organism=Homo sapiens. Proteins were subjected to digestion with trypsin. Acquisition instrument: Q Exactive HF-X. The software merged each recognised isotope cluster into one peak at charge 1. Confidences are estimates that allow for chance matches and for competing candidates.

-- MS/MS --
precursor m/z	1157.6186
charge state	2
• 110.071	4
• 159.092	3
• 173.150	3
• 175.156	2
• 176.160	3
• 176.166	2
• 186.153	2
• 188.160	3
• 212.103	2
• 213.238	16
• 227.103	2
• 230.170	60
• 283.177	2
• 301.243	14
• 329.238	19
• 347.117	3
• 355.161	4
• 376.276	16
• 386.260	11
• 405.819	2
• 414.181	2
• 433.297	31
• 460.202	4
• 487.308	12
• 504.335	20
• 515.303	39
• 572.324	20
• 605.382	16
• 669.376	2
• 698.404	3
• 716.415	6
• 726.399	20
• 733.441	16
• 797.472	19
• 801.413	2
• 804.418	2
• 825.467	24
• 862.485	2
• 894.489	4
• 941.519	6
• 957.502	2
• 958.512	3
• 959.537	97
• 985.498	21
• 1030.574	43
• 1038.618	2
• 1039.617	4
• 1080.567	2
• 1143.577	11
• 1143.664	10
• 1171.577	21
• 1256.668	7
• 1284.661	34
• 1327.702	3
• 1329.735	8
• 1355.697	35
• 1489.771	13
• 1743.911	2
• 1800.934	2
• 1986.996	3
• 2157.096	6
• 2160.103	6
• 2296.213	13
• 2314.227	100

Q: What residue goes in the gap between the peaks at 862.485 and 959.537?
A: The residue mass of proline (P) is 97.053, which matches the gap of 97.052.

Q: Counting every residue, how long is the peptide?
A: Length: 18 residues.

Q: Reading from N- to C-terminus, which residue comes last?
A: Lysine (K).

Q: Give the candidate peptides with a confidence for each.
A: [TMT6plex]-VGEGPGVC[Carbamidomethyl]WLAPEQTAGK[TMT6plex]
P(correct): 0.99

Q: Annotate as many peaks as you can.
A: {"376.276": "y1", "433.297": "y2", "504.335": "y3", "605.382": "y4", "733.441": "y5", "862.485": "y6", "959.537": "y7", "1030.574": "y8", "1143.664": "y9", "1329.735": "y10", "1489.771": "y11", "329.238": "b1", "386.260": "b2", "515.303": "b3", "572.324": "b4", "669.376": "b5", "726.399": "b6", "825.467": "b7", "985.498": "b8", "1171.577": "b9", "1284.661": "b10", "1355.697": "b11", "716.415": "y5-NH3", "941.519": "y7-H2O", "301.243": "a1", "487.308": "a3", "698.404": "a6", "797.472": "a7", "957.502": "a8", "1143.577": "a9", "1256.668": "a10", "1327.702": "a11", "2314.227": "parent", "212.103": "int. GPG", "227.103": "int. PE", "347.117": "int. C[Carbamidomethyl]W", "355.161": "int. PEQ", "414.181": "int. PGVC[Carbamidomethyl]", "460.202": "int. C[Carbamidomethyl]WL", "159.092": "immonium W", "230.170": "tag ion"}